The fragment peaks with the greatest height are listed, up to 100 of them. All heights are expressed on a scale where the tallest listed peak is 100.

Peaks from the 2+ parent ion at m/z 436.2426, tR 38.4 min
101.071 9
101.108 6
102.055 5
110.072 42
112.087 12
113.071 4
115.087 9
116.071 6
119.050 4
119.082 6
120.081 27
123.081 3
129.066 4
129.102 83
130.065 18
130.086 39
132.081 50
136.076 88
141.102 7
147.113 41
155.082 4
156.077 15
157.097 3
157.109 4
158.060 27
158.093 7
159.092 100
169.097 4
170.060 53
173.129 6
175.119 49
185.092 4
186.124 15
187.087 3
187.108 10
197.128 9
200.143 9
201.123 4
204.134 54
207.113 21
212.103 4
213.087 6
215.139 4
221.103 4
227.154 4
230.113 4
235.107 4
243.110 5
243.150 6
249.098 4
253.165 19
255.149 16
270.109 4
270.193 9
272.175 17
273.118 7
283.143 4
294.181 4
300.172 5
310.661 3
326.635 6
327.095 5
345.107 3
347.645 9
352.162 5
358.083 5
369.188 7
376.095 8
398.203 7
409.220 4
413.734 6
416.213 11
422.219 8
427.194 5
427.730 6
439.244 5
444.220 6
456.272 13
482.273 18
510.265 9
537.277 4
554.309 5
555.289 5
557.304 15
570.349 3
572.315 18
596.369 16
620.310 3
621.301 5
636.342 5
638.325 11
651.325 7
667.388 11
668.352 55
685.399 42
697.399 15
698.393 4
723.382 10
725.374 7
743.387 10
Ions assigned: y1 +K at 147.113; y2 +G at 204.134; y4 +PD at 416.213; y5 +R at 572.315; y6 +L at 685.399; b2 +WL at 300.172; b3 +R at 456.272; b5 +PD at 668.352; b6 +G at 725.374; y1-H2O at 129.102; y1-NH3 at 130.086; y2-H2O at 186.124; y2-NH3 at 187.108; y4-H2O at 398.203; y5-H2O at 554.309; y5-NH3 at 555.289; y6-H2O at 667.388; b3-NH3 at 439.244; b5-NH3 at 651.325; a2 at 272.175; precursor-NH3²⁺ at 427.730; PDG internal at 270.109; RPD internal at 369.188; LRPD internal at 482.273; immonium K at 101.108; immonium R-NH3 at 112.087; immonium W at 159.092
Call: WLRPDGK
How sure: high
Mods: none; Chemical formula: C40H62N12O10; Calculated mass: 870.4712 Da; Matched intensity: 43%; Cleavages seen: 5 of 6; Measured neutral mass: 870.471 Da

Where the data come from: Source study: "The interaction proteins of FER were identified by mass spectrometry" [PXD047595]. Material from Arabidopsis thaliana was analysed. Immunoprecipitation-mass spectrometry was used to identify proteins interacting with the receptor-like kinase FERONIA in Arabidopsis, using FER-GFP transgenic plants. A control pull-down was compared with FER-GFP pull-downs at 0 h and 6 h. The sample: genotype: FER-GFP transgenic; treatment: FER-GFP pull-down. Cleavage enzyme: trypsin. Instrument: Q Exactive Plus, HCD.